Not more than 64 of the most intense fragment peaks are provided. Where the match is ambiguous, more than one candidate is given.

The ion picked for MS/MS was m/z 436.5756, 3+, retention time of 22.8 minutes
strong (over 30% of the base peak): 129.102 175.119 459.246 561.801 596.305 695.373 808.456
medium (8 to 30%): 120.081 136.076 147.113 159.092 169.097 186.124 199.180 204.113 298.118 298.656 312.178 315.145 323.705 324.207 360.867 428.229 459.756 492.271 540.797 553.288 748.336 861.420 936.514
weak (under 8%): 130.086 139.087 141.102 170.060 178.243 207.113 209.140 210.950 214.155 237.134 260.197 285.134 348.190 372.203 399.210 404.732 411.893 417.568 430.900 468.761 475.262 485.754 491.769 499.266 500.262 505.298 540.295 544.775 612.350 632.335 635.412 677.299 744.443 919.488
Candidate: GKWQIVHFHR [99%]
Modifications: none
Elemental formula: C62H90N20O12
Calculated mass: 1306.7047 Da
Intensity explained: 56%
Cleavages seen: 9 of 9
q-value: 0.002
Protein match: Calcium/calmodulin-dependent protein kinase type II subunit alpha (CAMK2A, Q9UQM7)
Protein positions: 460-469
Precursor neutral mass: 1306.705 Da
Order taken from the database: none
Fragment annotation: y1 (175.119), y2 (312.178), y3 (459.246), y4 (596.305), y4++ (298.656), y5 (695.373), y5++ (348.190), y6 (808.456), y6++ (404.732), y7 (936.514), y7++ (468.761), y8++ (561.801), y9+++ (417.568), b2 (186.124), b3 (372.203), b4 (500.262), y7-NH3 (919.488), y8-NH3++ (553.288), b2-NH3 (169.097), precursor-NH3+++ (430.900), internal-VH-CO (209.140), internal-VH (237.134), internal-HF (285.134), internal-WQ (315.145), internal-WQI (428.229), F immonium (120.081), W immonium (159.092)

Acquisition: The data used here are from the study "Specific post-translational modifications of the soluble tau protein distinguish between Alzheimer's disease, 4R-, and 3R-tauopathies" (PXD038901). The specimen is from Homo sapiens. Recorded for this sample: material: post mortem brain cortex. Digested with trypsin. Fragmentation was carried out by HCD, with Orbitrap Fusion Lumos as the instrument.